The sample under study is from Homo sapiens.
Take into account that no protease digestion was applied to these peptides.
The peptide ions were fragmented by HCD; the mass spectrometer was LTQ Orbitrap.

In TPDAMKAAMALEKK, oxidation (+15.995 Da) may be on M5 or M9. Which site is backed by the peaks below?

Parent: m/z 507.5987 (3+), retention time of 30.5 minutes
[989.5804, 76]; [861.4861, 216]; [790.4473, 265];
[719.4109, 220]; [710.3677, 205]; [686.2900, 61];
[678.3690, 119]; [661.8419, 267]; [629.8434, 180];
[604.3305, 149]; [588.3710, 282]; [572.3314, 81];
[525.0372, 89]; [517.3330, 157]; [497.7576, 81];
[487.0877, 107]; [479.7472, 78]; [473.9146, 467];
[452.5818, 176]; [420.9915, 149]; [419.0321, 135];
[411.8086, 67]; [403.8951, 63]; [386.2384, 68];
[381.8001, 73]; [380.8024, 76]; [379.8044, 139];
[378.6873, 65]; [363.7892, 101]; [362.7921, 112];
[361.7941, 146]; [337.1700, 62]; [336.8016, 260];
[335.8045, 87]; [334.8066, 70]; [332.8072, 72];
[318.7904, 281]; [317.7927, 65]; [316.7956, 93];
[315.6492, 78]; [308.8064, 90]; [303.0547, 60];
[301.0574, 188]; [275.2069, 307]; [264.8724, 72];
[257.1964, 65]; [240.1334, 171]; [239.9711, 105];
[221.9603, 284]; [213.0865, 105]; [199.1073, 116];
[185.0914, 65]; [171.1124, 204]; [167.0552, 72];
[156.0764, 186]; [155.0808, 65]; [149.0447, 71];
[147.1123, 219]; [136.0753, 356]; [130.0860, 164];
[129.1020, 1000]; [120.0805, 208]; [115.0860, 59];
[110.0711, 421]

M5 fits y6 at 719.4109, y7 at 790.4473 and y8 at 861.4861; the alternative, M9, fails to. The site of modification is M5; the peptide is TPDAM[Oxidation]KAAMALEKK.

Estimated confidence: 99%
Assignments: y1-H2O (129.10), y1-NH3 (130.09), y1 (147.11), a2 (171.11), b2 (199.11), y2-H2O (257.20), y2 (275.21), y3-H2O (386.24), y13+++ (473.91), y4 (517.33), y11-CH4SO++ (572.33), y5 (588.37), y11++ (604.33), y12-CH4SO++ (629.84), y12++ (661.84), y13-CH4SO++ (678.37), y13++ (710.37), y6 (719.41), y7 (790.45), y8 (861.49), y9 (989.58)